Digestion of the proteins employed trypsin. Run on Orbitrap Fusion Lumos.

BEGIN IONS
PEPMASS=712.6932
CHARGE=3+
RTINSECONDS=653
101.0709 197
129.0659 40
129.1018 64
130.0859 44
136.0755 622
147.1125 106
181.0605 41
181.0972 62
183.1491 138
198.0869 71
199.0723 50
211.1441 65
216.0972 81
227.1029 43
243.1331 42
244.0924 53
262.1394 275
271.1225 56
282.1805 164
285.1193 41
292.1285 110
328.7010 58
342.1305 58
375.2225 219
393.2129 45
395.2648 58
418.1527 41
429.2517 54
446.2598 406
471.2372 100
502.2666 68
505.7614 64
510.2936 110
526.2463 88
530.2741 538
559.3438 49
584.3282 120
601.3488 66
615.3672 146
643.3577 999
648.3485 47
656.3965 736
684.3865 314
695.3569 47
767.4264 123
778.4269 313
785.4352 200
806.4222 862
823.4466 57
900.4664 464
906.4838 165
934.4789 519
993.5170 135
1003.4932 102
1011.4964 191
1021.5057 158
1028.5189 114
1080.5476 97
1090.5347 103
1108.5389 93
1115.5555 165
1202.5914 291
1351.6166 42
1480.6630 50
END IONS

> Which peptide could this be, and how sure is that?
* MRLEIYQSSQDEPIALDK - 0.99

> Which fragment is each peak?
147.1125 y1 | 262.1394 y2 | 375.2225 y3 | 446.2598 y4 | 559.3438 y5 | 656.3965 y6 | 328.7010 y6²⁺ | 785.4352 y7 | 900.4664 y8 | 1028.5189 y9 | 1115.5555 y10 | 1202.5914 y11 | 530.2741 b4 | 643.3577 b5 | 806.4222 b6 | 934.4789 b7 | 1021.5057 b8 | 1108.5389 b9 | 1351.6166 b11 | 1480.6630 b12 | 129.1018 y1-H2O | 130.0859 y1-NH3 | 767.4264 y7-H2O | 1011.4964 y9-NH3 | 505.7614 y9-H2O²⁺ | 271.1225 b2-NH3 | 1003.4932 b8-H2O | 1090.5347 b9-H2O | 615.3672 a5 | 778.4269 a6 | 906.4838 a7 | 993.5170 a8 | 1080.5476 a9 | 183.1491 internal PI-CO | 198.0869 internal QS-H2O | 211.1441 internal PI | 216.0972 internal QS | 227.1029 internal EP | 243.1331 internal LE | 244.0924 internal QD | 282.1805 internal PIA | 292.1285 internal YQ | 342.1305 internal DEP | 395.2648 internal PIAL | 418.1527 internal SSQD | 510.2936 internal PIALD | 101.0709 Q immonium | 136.0755 Y immonium

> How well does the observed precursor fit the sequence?
Calculated m/z: 712.6929; error: +0.4 ppm.